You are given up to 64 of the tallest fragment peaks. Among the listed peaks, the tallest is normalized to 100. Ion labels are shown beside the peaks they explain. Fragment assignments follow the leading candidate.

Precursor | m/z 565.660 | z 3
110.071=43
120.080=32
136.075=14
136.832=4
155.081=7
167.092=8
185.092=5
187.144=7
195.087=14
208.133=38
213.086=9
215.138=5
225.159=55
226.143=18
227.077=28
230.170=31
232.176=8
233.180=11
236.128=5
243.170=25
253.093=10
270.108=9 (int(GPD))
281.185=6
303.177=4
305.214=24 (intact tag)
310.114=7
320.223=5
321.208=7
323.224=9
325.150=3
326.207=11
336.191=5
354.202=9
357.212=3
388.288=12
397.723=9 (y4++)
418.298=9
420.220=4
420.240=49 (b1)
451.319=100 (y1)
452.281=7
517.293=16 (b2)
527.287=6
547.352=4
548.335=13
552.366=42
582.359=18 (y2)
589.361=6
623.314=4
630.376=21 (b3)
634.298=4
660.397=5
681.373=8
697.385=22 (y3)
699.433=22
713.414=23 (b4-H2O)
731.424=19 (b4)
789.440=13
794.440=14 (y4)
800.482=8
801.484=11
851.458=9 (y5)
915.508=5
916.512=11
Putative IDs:
1. (+304.21)-DPITIGPDMK(+304.21): secure
Modifications: a TMTpro tag on the N-terminus and a TMTpro tag on K10
Elemental formula: C63[13C]14H129N13[15N]4O22S
Share of listed intensity explained: 34%
Observed mass: 1693.958 Da
Stretches of unproven order: none

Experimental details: Digestion protease: trypsin. Instrument of acquisition: Orbitrap Exploris 480. Fragments with a clear isotope pattern were recalculated as singly charged ions.